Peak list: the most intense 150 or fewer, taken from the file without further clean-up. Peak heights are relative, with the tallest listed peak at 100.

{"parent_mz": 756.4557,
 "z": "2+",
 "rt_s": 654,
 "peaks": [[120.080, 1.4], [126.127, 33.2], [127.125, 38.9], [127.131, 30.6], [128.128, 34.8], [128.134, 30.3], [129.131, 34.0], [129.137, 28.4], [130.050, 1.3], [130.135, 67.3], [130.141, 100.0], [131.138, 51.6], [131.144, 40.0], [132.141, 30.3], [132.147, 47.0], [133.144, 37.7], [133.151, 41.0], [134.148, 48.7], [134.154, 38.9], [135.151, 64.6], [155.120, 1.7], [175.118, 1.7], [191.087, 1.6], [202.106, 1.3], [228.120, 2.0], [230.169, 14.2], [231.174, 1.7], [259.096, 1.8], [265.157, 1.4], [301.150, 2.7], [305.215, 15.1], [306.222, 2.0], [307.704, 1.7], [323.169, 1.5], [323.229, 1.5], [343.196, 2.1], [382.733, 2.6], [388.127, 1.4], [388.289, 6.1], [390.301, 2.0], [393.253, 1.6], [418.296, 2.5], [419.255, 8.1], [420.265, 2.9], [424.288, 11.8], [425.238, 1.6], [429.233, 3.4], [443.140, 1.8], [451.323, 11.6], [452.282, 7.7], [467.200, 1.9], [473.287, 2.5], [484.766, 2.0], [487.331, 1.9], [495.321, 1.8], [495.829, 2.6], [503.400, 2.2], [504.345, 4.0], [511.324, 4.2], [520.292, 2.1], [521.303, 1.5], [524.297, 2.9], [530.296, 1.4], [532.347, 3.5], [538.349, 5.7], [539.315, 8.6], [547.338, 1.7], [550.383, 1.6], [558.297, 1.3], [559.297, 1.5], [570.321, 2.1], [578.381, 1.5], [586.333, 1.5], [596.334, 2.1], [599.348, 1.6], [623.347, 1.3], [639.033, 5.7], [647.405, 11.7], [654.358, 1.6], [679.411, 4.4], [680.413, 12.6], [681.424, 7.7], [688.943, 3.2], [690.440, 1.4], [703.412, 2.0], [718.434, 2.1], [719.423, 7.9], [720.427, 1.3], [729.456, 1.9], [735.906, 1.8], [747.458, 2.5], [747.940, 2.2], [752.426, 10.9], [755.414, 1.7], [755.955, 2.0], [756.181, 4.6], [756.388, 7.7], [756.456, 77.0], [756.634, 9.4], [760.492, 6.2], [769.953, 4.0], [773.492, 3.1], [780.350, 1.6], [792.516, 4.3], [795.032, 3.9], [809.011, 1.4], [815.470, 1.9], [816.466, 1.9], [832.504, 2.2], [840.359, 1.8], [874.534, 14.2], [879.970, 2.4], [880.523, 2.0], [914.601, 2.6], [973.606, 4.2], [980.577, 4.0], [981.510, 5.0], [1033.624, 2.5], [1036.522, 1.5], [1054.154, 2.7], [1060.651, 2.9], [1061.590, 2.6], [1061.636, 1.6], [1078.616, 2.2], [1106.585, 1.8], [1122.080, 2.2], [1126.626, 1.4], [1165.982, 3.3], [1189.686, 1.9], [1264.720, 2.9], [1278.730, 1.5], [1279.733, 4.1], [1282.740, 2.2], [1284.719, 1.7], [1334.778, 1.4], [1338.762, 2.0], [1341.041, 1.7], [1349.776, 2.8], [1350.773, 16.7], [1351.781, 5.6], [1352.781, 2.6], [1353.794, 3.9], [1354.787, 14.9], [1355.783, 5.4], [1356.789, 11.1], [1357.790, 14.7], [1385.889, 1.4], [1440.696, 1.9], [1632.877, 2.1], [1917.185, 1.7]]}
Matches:
- (+304.21)-FSVNLD(-18.01)VK(+304.21), probable, 90%
Modifications: a TMTpro tag on the N-terminus, dehydration on D6 and a TMTpro tag on K8
Chemical formula: C58[13C]14H116N12[15N]4O18
Mass error: -2.4 ppm
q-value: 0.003
Protein: Alpha-crystallin B chain (CRYAB, P02511)
Position in protein: 75-82
Protein's organism: Homo sapiens
Stretches of unproven order: none
Fragment matches:
y1: 451.323
y2: 550.383
y3: 647.405
y4: 760.492
y5: 874.534
y6: 973.606
y7: 1060.651
b1: 452.282
b2: 539.315
b4: 752.426
b7: 1061.590
b2-H2O: 521.303
a1: 424.288
a2: 511.324
precursor-H2O(2+): 747.458
precursor-NH3(2+): 747.940
precursor(2+): 756.456
internal SVN: 301.150
imm. F: 120.080
intact tag: 305.215
reporter: 126.127
reporter: 127.125
reporter: 127.131
reporter: 128.128
reporter: 128.134
reporter: 129.131
reporter: 129.137
reporter: 130.135
reporter: 130.141
reporter: 131.138
reporter: 131.144
reporter: 132.141
reporter: 132.147
reporter: 133.144
reporter: 133.151
reporter: 134.148
reporter: 134.154
reporter: 135.151
intact tag iso1: 306.222

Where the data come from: The origin of the sample is Homo sapiens. Sample details: run type: fraction series; material: spinal cord tissue; extract: high-pH reversed-phase peptide fraction; fraction: 43. The sample was digested using trypsin. Instrument: Orbitrap Astral; fragmentation: HCD.